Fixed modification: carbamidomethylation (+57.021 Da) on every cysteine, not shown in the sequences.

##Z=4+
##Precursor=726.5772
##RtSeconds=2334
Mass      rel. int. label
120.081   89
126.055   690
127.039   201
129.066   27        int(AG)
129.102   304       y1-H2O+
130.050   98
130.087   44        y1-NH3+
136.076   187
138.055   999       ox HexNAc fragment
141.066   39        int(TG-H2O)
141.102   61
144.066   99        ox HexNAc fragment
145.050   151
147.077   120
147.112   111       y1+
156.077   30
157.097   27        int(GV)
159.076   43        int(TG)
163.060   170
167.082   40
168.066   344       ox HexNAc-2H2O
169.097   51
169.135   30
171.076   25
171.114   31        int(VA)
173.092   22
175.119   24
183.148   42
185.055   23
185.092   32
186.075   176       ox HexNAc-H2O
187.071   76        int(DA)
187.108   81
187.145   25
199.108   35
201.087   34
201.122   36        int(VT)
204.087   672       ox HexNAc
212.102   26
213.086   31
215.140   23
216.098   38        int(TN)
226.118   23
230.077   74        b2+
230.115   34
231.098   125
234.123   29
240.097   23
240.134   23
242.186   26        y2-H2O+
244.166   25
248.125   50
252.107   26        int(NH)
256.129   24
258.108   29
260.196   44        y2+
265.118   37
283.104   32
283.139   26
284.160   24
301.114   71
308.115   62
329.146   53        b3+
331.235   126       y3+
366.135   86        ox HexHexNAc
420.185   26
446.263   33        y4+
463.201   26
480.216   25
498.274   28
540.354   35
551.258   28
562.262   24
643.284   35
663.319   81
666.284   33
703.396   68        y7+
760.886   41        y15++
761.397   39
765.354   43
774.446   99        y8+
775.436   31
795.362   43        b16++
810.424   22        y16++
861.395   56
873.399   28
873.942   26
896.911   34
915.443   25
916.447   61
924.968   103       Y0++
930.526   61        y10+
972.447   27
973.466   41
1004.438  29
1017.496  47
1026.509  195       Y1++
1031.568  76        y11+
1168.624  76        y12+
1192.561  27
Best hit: DN(+1054.37)VTNHHTGVAGSLDAIK
Reliability: probable
Modifications: an N-glycan of composition HexNAc2Hex4 on N2
Elemental formula: C117H191N27O58
Precursor mass error: -1.0 ppm
Share of listed intensity explained: 53%
Bonds covered: 11 of 17
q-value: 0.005
Order not fixed by the main ion series: D1-N2, T4-H6, G9-V10, G12-L14

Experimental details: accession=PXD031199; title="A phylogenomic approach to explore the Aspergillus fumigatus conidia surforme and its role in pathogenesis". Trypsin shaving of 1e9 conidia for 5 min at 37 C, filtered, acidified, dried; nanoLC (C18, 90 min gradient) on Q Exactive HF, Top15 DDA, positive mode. Sample conditions: material: conidial surface peptides (trypsin shaving); medium: potato dextrose agar. The sample was digested using trypsin. The instrument in this experiment was Q Exactive HF.